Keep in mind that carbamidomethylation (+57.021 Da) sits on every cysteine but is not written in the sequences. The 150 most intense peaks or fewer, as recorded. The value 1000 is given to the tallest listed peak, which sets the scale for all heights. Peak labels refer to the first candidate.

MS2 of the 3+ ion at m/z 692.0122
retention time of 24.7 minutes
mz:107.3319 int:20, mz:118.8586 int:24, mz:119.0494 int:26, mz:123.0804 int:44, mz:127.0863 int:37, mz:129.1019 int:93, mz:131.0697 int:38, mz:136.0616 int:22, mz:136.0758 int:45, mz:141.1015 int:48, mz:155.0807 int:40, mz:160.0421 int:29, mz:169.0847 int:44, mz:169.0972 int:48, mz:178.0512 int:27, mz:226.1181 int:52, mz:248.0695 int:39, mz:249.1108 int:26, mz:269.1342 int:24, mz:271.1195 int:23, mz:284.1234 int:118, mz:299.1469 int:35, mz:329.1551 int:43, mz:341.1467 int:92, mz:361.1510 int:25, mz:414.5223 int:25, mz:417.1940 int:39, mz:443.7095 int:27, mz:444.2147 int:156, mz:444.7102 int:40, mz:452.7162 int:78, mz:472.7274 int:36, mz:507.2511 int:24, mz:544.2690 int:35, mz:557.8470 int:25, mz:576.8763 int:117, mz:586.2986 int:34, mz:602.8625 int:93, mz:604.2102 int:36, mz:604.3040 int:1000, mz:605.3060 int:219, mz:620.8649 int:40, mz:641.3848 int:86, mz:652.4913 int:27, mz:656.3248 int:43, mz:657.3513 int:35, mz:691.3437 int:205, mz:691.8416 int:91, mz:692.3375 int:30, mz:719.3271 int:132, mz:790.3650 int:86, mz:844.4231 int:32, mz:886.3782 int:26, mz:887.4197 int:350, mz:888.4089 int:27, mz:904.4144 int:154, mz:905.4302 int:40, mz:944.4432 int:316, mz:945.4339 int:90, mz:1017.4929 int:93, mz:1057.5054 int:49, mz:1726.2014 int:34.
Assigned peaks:
mz,ion
507.2511,y5
604.3040,y6 +P
719.3271,y7 +D
790.3650,y8 +A
887.4197,y9 +P
444.2147,y9++
944.4432,y10 +G
472.7274,y10++
248.0695,b2 +SC
361.1510,b3 +L
417.1940,b7++
904.4144,b8 +A
452.7162,b8++
1017.4929,b9 +L
586.2986,y6-H2O
443.7095,b8-H2O++
127.0863,GP-CO internal
141.1015,PA-CO internal
155.0807,GP internal
169.0972,PA internal
226.1181,GPA internal
284.1234,PAD internal
341.1467,GPAD internal
605.3060,y6 iso1
Suggested sequence: SCLKNTEALLGPADPSASSR, probability 0.99
Modifications: only the fixed ones
Chemical formula: C85H144N26O32S
Intensity explained: 64%
Bond coverage: 11 of 19
Protein: IQ domain-containing protein N (IQCN, Q9H0B3)
Protein positions: 1154-1173
Species: Homo sapiens
Precursor neutral mass: 2073.015 Da
Stretches of unproven order: S1-C2, K4-E7, S16-R20

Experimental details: Taxonomy: Homo sapiens. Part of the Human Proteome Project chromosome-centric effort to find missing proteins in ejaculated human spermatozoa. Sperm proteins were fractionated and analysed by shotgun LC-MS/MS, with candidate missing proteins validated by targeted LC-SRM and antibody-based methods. Experimental condition: material: ejaculated spermatozoa. The digest was prepared with trypsin. Fragmentation = HCD.